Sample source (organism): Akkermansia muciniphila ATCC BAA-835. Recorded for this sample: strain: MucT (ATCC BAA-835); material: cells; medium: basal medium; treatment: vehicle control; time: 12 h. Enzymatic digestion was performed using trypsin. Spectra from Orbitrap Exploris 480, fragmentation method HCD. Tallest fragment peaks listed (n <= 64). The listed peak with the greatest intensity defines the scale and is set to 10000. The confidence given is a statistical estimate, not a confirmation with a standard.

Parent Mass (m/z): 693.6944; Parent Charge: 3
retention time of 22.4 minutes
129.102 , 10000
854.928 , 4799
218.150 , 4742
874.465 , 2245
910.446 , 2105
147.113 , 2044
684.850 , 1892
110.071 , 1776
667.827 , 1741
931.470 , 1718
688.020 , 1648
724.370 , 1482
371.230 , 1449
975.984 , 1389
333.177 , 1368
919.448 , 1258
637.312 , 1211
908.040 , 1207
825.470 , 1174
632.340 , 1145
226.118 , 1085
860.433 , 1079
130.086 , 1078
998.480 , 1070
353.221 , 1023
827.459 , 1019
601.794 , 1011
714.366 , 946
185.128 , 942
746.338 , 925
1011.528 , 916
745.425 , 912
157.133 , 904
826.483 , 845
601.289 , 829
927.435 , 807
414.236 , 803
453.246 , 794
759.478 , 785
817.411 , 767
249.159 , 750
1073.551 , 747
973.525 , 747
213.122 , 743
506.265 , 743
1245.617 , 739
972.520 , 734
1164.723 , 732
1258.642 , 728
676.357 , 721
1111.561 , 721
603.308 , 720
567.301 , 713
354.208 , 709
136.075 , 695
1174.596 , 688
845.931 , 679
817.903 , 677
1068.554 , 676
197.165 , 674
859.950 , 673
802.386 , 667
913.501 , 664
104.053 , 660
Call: KLEPQTHAYHEIWLDAK
Estimated probability: 99%
Not ruled out: n/a
Formula: C96H143N25O27
Error: +1.4 ppm
Backbone bonds with an ion: 13 of 16
Organism: Akkermansia muciniphila
Precursor neutral mass: 2078.061 Da
Marked peaks:
ion	m/z
H immonium	110.071
y1-H2O	129.102
y1-NH3	130.086
Y immonium	136.075
y1	147.113
y2	218.150
internal PQ	226.118
y3	333.177
b3-H2O	353.221
b3-NH3	354.208
b3	371.230
b8++	453.246
y8++	506.265
b10++	603.308
y5	632.340
b11++	667.827
precursor-NH3+++	688.020
b12++	724.370
y6	745.425
b13++	817.411
y14-H2O++	845.931
y14++	854.928
y7	874.465
y15-H2O++	910.446
y15++	919.448
b15++	931.470
y16++	975.984
y8	1011.528
b9	1068.554
y9	1174.596
y10	1245.617